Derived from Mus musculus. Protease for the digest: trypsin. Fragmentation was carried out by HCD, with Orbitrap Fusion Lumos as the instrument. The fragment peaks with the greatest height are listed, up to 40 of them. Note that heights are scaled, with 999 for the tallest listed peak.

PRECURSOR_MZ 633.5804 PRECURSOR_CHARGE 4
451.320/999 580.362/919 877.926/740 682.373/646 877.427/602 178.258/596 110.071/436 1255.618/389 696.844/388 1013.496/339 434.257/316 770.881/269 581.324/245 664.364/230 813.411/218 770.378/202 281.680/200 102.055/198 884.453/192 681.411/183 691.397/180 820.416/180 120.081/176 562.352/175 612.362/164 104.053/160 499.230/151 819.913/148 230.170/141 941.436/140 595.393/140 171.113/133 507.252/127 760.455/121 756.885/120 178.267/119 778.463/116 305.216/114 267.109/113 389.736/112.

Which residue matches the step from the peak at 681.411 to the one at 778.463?
They sit 97.052 apart, and that matches proline (P) (residue mass 97.053).

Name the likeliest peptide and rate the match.
[TMTpro]-EFTMAEIEHFVDPTEK[TMTpro] - 0.99

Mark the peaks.
102.055 (E immonium), 104.053 (M immonium), 110.071 (H immonium), 120.081 (F immonium), 267.109 (int. EH), 281.680 (y2-H2O^2+), 305.216 (cleaved tag), 389.736 (y4^2+), 434.257 (b1), 451.320 (y1), 499.230 (int. HFVD), 562.352 (y2-H2O), 580.362 (y2), 581.324 (b2), 664.364 (b3-H2O), 681.411 (y3), 682.373 (b3), 696.844 (b9^2+), 760.455 (y4-H2O), 770.378 (b10^2+), 770.881 (b10^2+ iso1), 778.463 (y4), 813.411 (b4), 819.913 (b11^2+), 820.416 (b11^2+ iso1), 877.427 (b12^2+), 877.926 (b12^2+ iso1), 884.453 (b5), 1013.496 (b6), 1255.618 (b8)

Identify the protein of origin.
Glycine--tRNA ligase (Gars1, Q9CZD3), residues 335 to 350.

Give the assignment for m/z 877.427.
Peak at m/z 877.427, assigned b12^2+: the first 12 residues (EFTMAEIEHFVD), charge 2+.

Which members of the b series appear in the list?
b1, b2, b3, b4, b5, b6, b8, b9, b10, b11 and b12.

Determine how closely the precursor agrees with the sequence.
Calculation gives m/z 633.5800, hence an error of +0.6 ppm.